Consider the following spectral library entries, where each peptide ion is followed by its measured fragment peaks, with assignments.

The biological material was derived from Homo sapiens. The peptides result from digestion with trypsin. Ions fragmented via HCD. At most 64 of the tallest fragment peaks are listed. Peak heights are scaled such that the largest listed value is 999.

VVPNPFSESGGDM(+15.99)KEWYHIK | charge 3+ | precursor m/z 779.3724
  167.08	201
  171.15	361 [a2]
  175.12	51
  184.11	193
  199.14	159 [b2]
  212.10	818
  214.12	43
  217.13	128
  233.09	92
  245.13	82
  260.20	106 [y2]
  261.09	132
  356.19	95
  397.25	165 [y3]
  427.23	124
  461.20	46 [internal-PFSE]
  498.27	103
  527.26	100
  560.32	129 [y4]
  569.30	119
  575.79	49 [y8++]
  640.34	45
  643.30	165
  655.66	166
  690.32	43 [y11++]
  713.32	145 [y18+++]
  713.66	234 [y18+++ 13C]
  733.84	110 [y12++]
  740.38	41
  746.40	104 [y5]
  777.31	51
  834.34	89
  841.88	233 [y14++]
  845.45	49
  875.45	47
  890.88	90
  891.39	110
  915.42	101 [y15++]
  916.47	42
  931.94	263 [y16-CH4SO++]
  932.44	440 [y16-CH4SO++ 13C]
  940.39	40
  952.45	115
  954.94	40 [y16-H2O++]
  955.43	109 [y16-NH3++]
  963.94	999 [y16++]
  982.99	131
  984.42	45
  987.97	44
  988.97	81
  989.46	87
  1020.95	97 [y17++]
  1021.46	148
  1037.49	94
  1038.50	230
  1053.51	133 [b11-H2O]
  1069.48	316 [y18++]
  1083.49	117
  1103.02	46
  1129.59	40
  1130.60	44
  1199.62	129
  1309.53	50
  1466.66	46 [y12]
Conf.: 0.99